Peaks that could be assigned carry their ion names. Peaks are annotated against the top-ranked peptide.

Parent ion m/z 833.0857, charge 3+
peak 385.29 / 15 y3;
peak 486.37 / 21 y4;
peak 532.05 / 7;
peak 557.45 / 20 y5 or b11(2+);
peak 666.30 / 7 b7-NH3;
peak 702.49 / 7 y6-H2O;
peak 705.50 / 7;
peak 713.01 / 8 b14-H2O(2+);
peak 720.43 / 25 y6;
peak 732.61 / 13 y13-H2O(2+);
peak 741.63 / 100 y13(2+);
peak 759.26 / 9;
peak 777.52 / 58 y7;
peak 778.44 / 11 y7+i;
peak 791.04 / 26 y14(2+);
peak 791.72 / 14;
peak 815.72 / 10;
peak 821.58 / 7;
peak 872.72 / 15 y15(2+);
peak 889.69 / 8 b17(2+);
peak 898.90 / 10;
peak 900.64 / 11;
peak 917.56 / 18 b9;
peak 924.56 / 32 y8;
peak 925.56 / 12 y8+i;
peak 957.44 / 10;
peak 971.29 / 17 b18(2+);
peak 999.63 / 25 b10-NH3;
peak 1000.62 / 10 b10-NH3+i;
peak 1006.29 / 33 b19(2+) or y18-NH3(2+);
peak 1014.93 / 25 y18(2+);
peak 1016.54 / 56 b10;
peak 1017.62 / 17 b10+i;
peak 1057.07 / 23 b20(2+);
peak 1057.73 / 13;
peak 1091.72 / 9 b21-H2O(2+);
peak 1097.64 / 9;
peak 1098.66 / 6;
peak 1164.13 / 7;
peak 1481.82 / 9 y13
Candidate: GNAQVVNAYVPLSEMFGYATSLR[Label:13C(6)15N(4)] (high)
Modifications: a heavy SILAC label on R23; Mass error: +0.2 ppm; Cleavages seen: 10 of 22; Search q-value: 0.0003; Precursor neutral mass: 2496.235 Da; Order taken from the database: G1-V5, V6-A8, P11-M15, S21-R23

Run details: Sample species: Staphylococcus aureus subsp. aureus str. Newman. The digesting enzyme was trypsin. Fragment tolerance: 0.5 m/z.